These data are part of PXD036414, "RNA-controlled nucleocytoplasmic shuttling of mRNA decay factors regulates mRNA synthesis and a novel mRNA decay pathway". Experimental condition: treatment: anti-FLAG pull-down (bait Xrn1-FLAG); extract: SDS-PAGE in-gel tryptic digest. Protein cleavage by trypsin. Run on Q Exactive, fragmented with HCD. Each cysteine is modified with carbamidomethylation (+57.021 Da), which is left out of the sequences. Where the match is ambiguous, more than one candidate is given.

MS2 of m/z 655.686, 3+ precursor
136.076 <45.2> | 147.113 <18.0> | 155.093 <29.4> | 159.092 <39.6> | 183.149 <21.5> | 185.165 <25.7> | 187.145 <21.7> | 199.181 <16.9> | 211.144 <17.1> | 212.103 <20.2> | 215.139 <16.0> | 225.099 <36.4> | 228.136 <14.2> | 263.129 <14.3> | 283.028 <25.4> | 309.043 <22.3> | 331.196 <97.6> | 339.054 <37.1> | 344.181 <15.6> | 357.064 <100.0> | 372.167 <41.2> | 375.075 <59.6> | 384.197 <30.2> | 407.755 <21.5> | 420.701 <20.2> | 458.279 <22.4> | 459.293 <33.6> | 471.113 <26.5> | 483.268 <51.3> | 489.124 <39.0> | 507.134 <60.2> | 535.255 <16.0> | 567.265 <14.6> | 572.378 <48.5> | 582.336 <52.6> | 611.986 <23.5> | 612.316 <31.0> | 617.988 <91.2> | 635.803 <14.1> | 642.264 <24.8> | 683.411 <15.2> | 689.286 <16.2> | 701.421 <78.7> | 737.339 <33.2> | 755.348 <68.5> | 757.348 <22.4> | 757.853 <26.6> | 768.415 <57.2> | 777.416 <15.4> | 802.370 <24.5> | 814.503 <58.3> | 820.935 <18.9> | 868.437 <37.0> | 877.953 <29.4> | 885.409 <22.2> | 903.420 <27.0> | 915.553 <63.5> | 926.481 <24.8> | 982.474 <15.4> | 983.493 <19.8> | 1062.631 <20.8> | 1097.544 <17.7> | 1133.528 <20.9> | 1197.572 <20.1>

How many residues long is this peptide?
A total of 17 residues.

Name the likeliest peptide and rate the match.
LPNSFQDTFTLELKPSK
Chance of being right: 99%

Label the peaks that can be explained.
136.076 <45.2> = none | 147.113 <18.0> = y1 | 155.093 <29.4> = none | 159.092 <39.6> = none | 183.149 <21.5> = a2 | 185.165 <25.7> = none | 187.145 <21.7> = none | 199.181 <16.9> = none | 211.144 <17.1> = b2 | 212.103 <20.2> = none | 215.139 <16.0> = none | 225.099 <36.4> = none | 228.136 <14.2> = none | 263.129 <14.3> = none | 283.028 <25.4> = none | 309.043 <22.3> = none | 331.196 <97.6> = y3 | 339.054 <37.1> = none | 344.181 <15.6> = internal TLE | 357.064 <100.0> = none | 372.167 <41.2> = none | 375.075 <59.6> = none | 384.197 <30.2> = none | 407.755 <21.5> = y7^2 | 420.701 <20.2> = none | 458.279 <22.4> = y8^2 | 459.293 <33.6> = y4 | 471.113 <26.5> = none | 483.268 <51.3> = none | 489.124 <39.0> = none | 507.134 <60.2> = none | 535.255 <16.0> = none | 567.265 <14.6> = none | 572.378 <48.5> = y5 | 582.336 <52.6> = y10^2 | 611.986 <23.5> = none | 612.316 <31.0> = none | 617.988 <91.2> = y16^3 | 635.803 <14.1> = none | 642.264 <24.8> = none | 683.411 <15.2> = y6-H2O | 689.286 <16.2> = internal PNSFQD | 701.421 <78.7> = y6 | 737.339 <33.2> = none | 755.348 <68.5> = none | 757.348 <22.4> = none | 757.853 <26.6> = none | 768.415 <57.2> = y13-H2O^2 | 777.416 <15.4> = y13^2 | 802.370 <24.5> = b7 | 814.503 <58.3> = y7 | 820.935 <18.9> = y14^2 | 868.437 <37.0> = none | 877.953 <29.4> = y15^2 | 885.409 <22.2> = b8-H2O | 903.420 <27.0> = b8 | 915.553 <63.5> = y8 | 926.481 <24.8> = y16^2 | 982.474 <15.4> = none | 983.493 <19.8> = none | 1062.631 <20.8> = y9 | 1097.544 <17.7> = none | 1133.528 <20.9> = b10-H2O | 1197.572 <20.1> = none